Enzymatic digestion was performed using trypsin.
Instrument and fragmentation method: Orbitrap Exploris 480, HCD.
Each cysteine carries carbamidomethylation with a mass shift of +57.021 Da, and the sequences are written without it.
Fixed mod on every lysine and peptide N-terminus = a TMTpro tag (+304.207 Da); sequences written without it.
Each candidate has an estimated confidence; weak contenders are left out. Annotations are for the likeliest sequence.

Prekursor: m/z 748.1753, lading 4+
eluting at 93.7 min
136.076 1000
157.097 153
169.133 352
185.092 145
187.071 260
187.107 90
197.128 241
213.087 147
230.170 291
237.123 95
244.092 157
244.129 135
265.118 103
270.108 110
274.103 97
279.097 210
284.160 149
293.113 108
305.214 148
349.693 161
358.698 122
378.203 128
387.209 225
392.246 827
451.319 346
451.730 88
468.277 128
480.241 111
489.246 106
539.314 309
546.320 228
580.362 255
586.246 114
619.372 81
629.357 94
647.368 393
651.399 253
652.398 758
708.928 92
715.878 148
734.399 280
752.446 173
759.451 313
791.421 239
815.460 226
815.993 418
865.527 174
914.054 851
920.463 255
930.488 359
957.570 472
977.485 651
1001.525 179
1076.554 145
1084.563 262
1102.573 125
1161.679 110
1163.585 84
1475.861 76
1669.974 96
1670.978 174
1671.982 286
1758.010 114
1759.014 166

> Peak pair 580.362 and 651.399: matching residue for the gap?
The two peaks differ by 71.037; this matches alanine (A), residue mass 71.037.

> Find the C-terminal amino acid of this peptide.
K, that is, lysine.

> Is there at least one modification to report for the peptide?
Modifications to report: none.

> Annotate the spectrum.
  451.319 y1
  580.362 y2
  651.399 y3
  752.446 y4
  1161.679 y8
  708.928 y10++
  759.451 y11++
  815.993 y12++
  865.527 y13++
  914.054 y14++
  957.570 y15++
  815.460 y21+++
  392.246 b1
  546.320 b3
  647.368 b4
  734.399 b5
  791.421 b6
  920.463 b7
  977.485 b8
  1076.554 b9
  1163.585 b10
  629.357 b4-H2O
  619.372 a4
  157.097 internal GV
  169.133 internal PV-CO
  185.092 internal SP
  187.071 internal GE
  187.107 internal VS
  197.128 internal PV
  244.092 internal GEG
  244.129 internal GVS
  274.103 internal SGE
  284.160 internal VSP
  305.214 whole tag

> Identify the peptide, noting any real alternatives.
SPGTSGEGVSPVITVRPVNVTAEK
Certainty: confident, 99%
Other candidates: -

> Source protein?
Filamin-A-interacting protein 1 (FILIP1, Q7Z7B0), residues 1078 to 1101.

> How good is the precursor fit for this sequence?
From the calculated m/z, 748.1758, an error of -0.7 ppm follows.

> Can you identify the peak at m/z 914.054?
m/z 914.054, ion y14++, the last 14 residues (PVITVRPVNVTAEK), charge 2+.

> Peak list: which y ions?
y1, y2, y3, y4, y8, y10, y11, y12, y13, y14, y15 and y21.